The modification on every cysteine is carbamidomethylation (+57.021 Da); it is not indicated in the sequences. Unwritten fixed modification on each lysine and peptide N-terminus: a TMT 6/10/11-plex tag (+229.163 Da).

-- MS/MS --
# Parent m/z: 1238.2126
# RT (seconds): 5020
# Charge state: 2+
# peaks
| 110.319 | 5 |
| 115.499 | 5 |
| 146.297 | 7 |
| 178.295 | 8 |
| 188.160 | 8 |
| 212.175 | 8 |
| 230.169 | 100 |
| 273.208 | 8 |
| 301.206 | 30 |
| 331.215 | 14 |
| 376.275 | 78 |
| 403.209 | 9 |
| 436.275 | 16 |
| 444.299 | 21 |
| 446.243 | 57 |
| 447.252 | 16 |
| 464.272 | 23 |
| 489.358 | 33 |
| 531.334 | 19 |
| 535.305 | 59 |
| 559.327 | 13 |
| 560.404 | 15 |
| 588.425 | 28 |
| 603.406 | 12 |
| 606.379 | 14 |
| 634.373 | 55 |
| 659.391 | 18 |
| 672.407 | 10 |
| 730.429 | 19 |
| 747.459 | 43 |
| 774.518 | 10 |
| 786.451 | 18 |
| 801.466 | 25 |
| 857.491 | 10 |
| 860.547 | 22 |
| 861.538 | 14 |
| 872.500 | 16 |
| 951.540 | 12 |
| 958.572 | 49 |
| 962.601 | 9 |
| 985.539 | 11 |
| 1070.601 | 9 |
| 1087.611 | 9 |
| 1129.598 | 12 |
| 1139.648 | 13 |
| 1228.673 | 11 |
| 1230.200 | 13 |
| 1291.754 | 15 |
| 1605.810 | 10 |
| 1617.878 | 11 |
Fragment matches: {"376.275": "y1", "489.358": "y2", "560.404": "y3", "774.518": "y5", "331.215": "b1", "446.243": "b2", "559.327": "b3", "672.407": "b4", "786.451": "b5", "857.491": "b6", "985.539": "b7", "531.334": "a3", "230.169": "cleaved tag"}
Top hit: TDILNAQTVSLSNDTIAIK, probability 99%
Mods: only the fixed ones; Monoisotopic mass: 2474.3998 Da; Error: +4.4 ppm; Explained intensity: 37%; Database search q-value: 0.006; Protein: Intraflagellar transport protein 80 homolog (Ift80, Q8K057); Residues: 414-432; Species: Mus musculus; Neutral mass: 2474.411 Da; Order not fixed by the main ion series: T8-D14, T15-I16

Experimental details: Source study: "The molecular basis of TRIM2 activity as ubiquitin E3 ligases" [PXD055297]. Organisms in this study: Homo sapiens and Mus musculus. Protein cleavage by trypsin. The method of fragmentation was HCD.